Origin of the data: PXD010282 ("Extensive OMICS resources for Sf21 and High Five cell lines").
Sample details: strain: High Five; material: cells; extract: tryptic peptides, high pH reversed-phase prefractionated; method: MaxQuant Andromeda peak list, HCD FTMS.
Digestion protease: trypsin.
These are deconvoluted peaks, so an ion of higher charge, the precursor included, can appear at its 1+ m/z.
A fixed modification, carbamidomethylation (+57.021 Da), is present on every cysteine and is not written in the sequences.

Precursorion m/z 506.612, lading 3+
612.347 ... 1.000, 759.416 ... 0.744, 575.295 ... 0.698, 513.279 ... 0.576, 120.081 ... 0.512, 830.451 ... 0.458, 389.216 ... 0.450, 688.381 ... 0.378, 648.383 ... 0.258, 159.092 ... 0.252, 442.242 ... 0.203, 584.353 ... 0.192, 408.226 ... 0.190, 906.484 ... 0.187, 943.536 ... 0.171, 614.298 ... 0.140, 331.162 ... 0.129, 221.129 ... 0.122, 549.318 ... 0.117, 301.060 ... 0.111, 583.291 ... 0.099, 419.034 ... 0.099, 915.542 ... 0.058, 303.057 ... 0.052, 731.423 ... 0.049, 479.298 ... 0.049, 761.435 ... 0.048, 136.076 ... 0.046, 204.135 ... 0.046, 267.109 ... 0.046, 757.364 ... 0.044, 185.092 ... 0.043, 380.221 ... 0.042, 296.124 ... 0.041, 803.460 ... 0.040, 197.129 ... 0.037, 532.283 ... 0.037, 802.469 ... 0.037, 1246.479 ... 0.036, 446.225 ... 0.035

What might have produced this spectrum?
RAVDAVFALWGQGK - 99%

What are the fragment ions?
immonium F 120.08
immonium W 159.09
y2 204.14
y4 389.22
b4 442.24
b5 513.28
y5 575.30
a6 584.35
b6 612.35
y6 688.38
a7 731.42
b7 759.42
b8 830.45
y8 906.48
a9 915.54
b9 943.54

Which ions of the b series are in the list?
b4, b5, b6, b7, b8 and b9.

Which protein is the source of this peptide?
Synaptic vesicle membrane protein VAT-1 homolog-like isoform X1 (LOC113503902, A0A7E5WMD6, Trichoplusia ni), residues 342 to 355.

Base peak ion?
Assignment for m/z 612.347: b6, i.e. the first 6 residues (RAVDAV), charge 1+.